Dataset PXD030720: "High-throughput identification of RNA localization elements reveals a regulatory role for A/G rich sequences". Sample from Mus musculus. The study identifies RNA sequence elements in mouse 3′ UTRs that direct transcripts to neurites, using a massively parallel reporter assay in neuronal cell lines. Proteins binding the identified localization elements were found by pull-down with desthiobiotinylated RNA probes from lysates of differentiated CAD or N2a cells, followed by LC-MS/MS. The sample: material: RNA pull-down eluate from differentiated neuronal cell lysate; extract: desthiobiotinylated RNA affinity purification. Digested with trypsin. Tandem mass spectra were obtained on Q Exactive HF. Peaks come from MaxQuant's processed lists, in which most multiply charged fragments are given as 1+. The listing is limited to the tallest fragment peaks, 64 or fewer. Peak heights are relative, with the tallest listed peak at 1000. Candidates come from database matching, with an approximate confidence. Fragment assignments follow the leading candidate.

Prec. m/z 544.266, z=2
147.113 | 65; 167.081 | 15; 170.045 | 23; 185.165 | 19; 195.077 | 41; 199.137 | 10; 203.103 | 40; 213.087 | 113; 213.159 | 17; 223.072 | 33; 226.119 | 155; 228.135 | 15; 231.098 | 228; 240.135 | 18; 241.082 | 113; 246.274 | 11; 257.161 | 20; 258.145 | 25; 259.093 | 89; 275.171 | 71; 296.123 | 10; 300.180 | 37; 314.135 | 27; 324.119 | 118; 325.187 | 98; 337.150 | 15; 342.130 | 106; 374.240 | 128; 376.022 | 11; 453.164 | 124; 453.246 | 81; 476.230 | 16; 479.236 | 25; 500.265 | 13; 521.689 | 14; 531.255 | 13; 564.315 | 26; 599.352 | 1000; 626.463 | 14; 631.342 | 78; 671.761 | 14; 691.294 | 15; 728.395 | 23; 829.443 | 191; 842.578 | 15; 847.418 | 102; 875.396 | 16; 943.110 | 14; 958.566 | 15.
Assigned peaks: 147.11 [y1 +K]; 275.17 [y2 +Q]; 374.24 [y3 +V]; 599.35 [y5 +PQ]; 300.18 [y5 2+]; 728.40 [y6 +E]; 829.44 [y7 +T]; 259.09 [b2 +EE]; 257.16 [y2-H2O]; 258.15 [y2-NH3]; 241.08 [b2-H2O]; 342.13 [b3-H2O]; 231.10 [a2]; 226.12 [int. PQ]; 228.14 [int. QV]; 325.19 [int. PQV]; 453.25 [int. PQVQ]
Top candidate: EETEPQVQK
Confidence in the match: very high
Mods: none
Elemental formula: C45H74N12O19
Calculated mass: 1086.5193 Da
Bonds covered: 6 of 8
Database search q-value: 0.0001
Protein's organism: Mus musculus
Residues the ladder does not order: P5-Q6